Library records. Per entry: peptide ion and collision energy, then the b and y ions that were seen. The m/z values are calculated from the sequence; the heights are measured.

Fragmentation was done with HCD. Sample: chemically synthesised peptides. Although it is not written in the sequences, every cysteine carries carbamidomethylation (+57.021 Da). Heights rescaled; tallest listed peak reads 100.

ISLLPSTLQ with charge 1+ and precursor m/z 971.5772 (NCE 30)
147.076	16 <y1+>
201.123	4 <b2+>
260.160	6 <y2+>
314.207	16 <b3+>
361.208	5 <y3+>
427.292	10 <b4+>
448.240	3 <y4+>
524.344	3 <b5+>
545.293	100 <y5+>
658.377	7 <y6+>

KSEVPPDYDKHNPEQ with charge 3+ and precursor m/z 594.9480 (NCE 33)
147.076	70 <y1+>
216.134	9 <b2+>
271.153	2 <b5++>
276.119	4 <y2+>
345.177	8 <b3+>
373.172	41 <y3+>
376.688	10 <y6++>
377.193	3 <b7++>
434.201	4 <y7++>
444.245	45 <b4+>
487.215	8 <y4+>
515.733	17 <y8++>
516.238	7 <b9++>
541.298	12 <b5+>
573.247	1 <y9++>
621.773	12 <y10++>
624.274	6 <y5+>
648.815	2 <b11++>
670.299	100 <y11++>
705.836	13 <b12++>
719.833	3 <y12++>
752.369	5 <y6+>
753.378	14 <b7+>
784.355	1 <y13++>
818.884	7 <b14++>
827.871	8 <y14++>
867.396	4 <y7+>
1030.459	2 <y8+>
1031.468	4 <b9+>
1145.486	2 <y9+>
1242.539	4 <y10+>
1339.591	1 <y11+>

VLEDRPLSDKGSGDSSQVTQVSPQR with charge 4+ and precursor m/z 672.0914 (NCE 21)
175.119	4 <y1+>
200.619	6 <y3++>
213.160	9 <b2+>
244.135	4 <y4++>
293.669	4 <y5++>
357.698	9 <y6++>
400.230	34 <y3+>
408.222	32 <y7++>
457.756	6 <y8++>
487.262	100 <y4+>
548.601	6 <b16+++>
554.280	6 <y16+++>
586.331	70 <y5+>
591.287	23 <b17+++>
613.330	2 <b5+>
624.310	26 <b18+++>
649.341	2 <b12++>
657.992	57 <b19+++>
659.328	2 <y19+++>
666.331	6 <y12++>
700.678	13 <b20+++>
714.389	49 <y6+>
733.701	21 <b21+++>
762.712	11 <b22+++>
778.881	4 <b15++>
815.437	49 <y7+>
822.397	13 <b16++>
830.916	2 <y16++>
886.427	89 <b17++>
914.505	9 <y8+>
935.961	55 <b18++>
986.485	15 <b19++>
1050.514	28 <b20++>
1143.564	2 <b22++>

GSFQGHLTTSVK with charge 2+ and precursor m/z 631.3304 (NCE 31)
145.061	3 <b2+>
147.113	52 <y1+>
246.181	15 <y2+>
292.129	4 <b3+>
333.213	15 <y3+>
393.229	8 <y7++>
420.188	5 <b4+>
421.740	7 <y8++>
434.261	16 <y4+>
485.769	18 <y9++>
535.309	33 <y5+>
559.304	51 <y10++>
602.820	20 <y11++>
614.268	19 <b6+>
648.393	34 <y6+>
727.352	18 <b7+>
785.452	32 <y7+>
828.400	8 <b8+>
842.473	100 <y8+>
929.448	7 <b9+>
970.532	29 <y9+>
1016.480	15 <b10+>
1115.548	9 <b11+>
1117.600	5 <y10+>

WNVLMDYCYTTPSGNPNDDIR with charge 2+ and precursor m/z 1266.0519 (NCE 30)
175.119	7 <y1+>
288.203	36 <y2+>
301.130	48 <b2+>
400.198	38 <b3+>
403.230	11 <y3+>
513.282	6 <b4+>
518.257	3 <y4+>
632.300	2 <y5+>
644.323	2 <b5+>
729.353	30 <y6+>
759.349	3 <b6+>
843.396	6 <y7+>
900.417	9 <y8+>
922.413	3 <b7+>
987.449	6 <y9+>
1084.502	100 <y10+>
1185.549	25 <y11+>
1286.597	28 <y12+>
1449.661	15 <y13+>
1609.691	13 <y14+>
1772.754	5 <y15+>

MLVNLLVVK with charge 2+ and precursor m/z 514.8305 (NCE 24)
147.113	6 <y1+>
245.132	56 <b2+>
246.181	6 <y2+>
344.200	9 <b3+>
345.250	5 <y3+>
392.768	5 <y7++>
449.310	4 <y8++>
458.243	1 <b4+>
458.334	5 <y4+>
571.327	1 <b5+>
571.418	6 <y5+>
684.411	1 <b6+>
685.461	35 <y6+>
783.480	2 <b7+>
784.529	100 <y7+>
897.613	25 <y8+>

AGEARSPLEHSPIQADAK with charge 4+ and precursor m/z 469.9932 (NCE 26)
129.066	11 <b2+>
147.113	7 <y1+>
218.150	26 <y2+>
258.108	2 <b3+>
333.177	4 <y3+>
350.177	1 <b10+++>
371.708	6 <y7++>
379.188	4 <b11+++>
404.214	13 <y4+>
411.539	2 <b12+++>
415.224	2 <y8++>
449.233	1 <b13+++>
483.754	4 <y9++>
491.920	2 <b14+++>
524.762	4 <b10++>
532.273	14 <y5+>
540.622	20 <y15+++>
568.278	16 <b11++>
572.279	2 <b6+>
583.636	42 <y16+++>
602.643	100 <y17+++>
604.817	2 <y11++>
616.805	6 <b12++>
645.357	2 <y6+>
653.344	3 <y12++>
673.347	23 <b13++>
737.376	5 <b14++>
742.409	18 <y7+>
829.441	6 <y8+>
911.458	2 <b9+>

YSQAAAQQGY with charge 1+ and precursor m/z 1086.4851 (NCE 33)
182.081	42 <y1+>
239.103	69 <y2+>
251.103	13 <b2+>
367.161	97 <y3+>
379.161	77 <b3+>
450.198	98 <b4+>
495.220	33 <y4+>
521.235	100 <b5+>
566.257	20 <y5+>
592.273	79 <b6+>
637.294	9 <y6+>
708.331	13 <y7+>
720.331	45 <b7+>
848.390	23 <b8+>
905.411	12 <b9+>

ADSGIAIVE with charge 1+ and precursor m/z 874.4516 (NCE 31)
148.060	3 <y1+>
187.071	3 <b2+>
247.129	30 <y2+>
274.103	5 <b3+>
331.125	25 <b4+>
431.250	4 <y4+>
444.209	55 <b5+>
515.246	100 <b6+>
628.330	28 <b7+>
727.398	2 <b8+>

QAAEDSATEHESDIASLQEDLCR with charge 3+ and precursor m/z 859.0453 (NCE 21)
175.119	17 <y1+>
200.103	25 <b2+>
335.150	17 <y2+>
410.685	8 <y6++>
448.234	17 <y3+>
510.743	17 <y8++>
546.261	25 <y9++>
563.261	33 <y4+>
686.268	17 <b13++>
692.303	58 <y5+>
778.329	42 <b15++>
820.362	100 <y6+>
821.845	17 <b16++>
836.883	17 <y14++>
878.387	8 <b17++>
933.446	33 <y7+>
1020.478	67 <y8+>
1030.963	17 <y18++>
1088.477	17 <y19++>
1091.515	50 <y9+>
1152.998	25 <y20++>
1188.516	50 <y21++>
1204.599	8 <y10+>

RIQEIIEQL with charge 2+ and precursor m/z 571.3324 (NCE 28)
132.102	11 <y1+>
260.160	20 <y2+>
264.150	2 <b4++>
270.192	1 <b2+>
320.692	10 <b5++>
377.235	9 <b6++>
389.203	5 <y3+>
398.251	6 <b3+>
441.756	7 <b7++>
502.287	2 <y4+>
527.294	26 <b4+>
640.378	83 <b5+>
753.462	100 <b6+>
882.504	71 <b7+>
1010.563	19 <b8+>

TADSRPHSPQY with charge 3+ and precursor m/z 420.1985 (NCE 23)
173.092	18 <b2+>
182.081	46 <y1+>
288.119	3 <b3+>
383.186	5 <b7++>
407.193	5 <y3+>
426.702	15 <b8++>
475.228	14 <b9++>
486.238	5 <y8++>
494.225	2 <y4+>
531.252	5 <b5+>
539.257	100 <b10++>
543.752	35 <y9++>
579.270	17 <y10++>
765.364	5 <b7+>
852.396	7 <b8+>

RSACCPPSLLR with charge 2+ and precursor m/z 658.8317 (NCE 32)
175.119	100 <y1+>
244.140	4 <b2+>
288.203	5 <y2+>
318.123	4 <b5++>
366.649	8 <b6++>
401.287	4 <y3+>
458.692	6 <b8++>
475.208	6 <b4+>
488.319	4 <y4+>
515.234	3 <b9++>
571.776	4 <b10++>
585.372	5 <y5+>
635.239	42 <b5+>
682.425	37 <y6+>
732.292	3 <b6+>
842.455	8 <y7+>
916.376	21 <b8+>
1002.486	16 <y8+>
1029.460	26 <b9+>
1073.523	14 <y9+>
1142.545	34 <b10+>
1160.555	32 <y10+>